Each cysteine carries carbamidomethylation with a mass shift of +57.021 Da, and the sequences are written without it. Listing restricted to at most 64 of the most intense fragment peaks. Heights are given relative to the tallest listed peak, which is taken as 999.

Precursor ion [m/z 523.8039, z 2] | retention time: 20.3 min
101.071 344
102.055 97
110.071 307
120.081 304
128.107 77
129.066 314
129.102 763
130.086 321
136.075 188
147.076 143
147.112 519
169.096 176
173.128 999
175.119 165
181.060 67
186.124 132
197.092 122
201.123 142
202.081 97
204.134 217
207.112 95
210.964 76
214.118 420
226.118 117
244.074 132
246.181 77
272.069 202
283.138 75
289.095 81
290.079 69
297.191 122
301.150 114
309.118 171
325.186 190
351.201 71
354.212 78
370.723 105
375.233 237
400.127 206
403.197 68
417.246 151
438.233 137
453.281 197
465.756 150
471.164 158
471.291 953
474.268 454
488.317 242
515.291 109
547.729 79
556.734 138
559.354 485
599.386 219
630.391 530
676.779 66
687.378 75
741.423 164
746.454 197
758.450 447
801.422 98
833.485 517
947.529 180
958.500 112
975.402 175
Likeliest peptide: VNSFKPGAVK 99%
Monoisotopic mass: 1045.5920 Da | Backbone bonds with an ion: 7 of 9 | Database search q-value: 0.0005 | From protein: Myophilin-like isoform X1 (LOC116302598, A0A6P8IMJ4) | Protein positions: 69-78 | Observed mass: 1045.593 Da
Peak labels: 120.081: immonium F, 129.102: y(1)-H2O, 130.086: y(1)-NH3, 147.112: y(1), 186.124: a(2), 197.092: b(2)-NH3, 214.118: b(2), 226.118: PGA internal, 246.181: y(2), 283.138: b(3)-H2O, 301.150: b(3), 325.186: PGAV internal, 354.212: KPGA internal, 417.246: y(8) 2+, 465.756: y(9)-NH3 2+, 471.291: y(5), 474.268: y(9) 2+, 515.291: precursor-NH3 2+, 599.386: y(6), 746.454: y(7), 801.422: b(8), 833.485: y(8), 947.529: y(9)

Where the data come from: Biological source: Actinia fragacea. The sample: extract: SDT buffer protein extract, trypsin digest. The proteins had been digested by trypsin. Measurements were performed with Q Exactive HF as the instrument.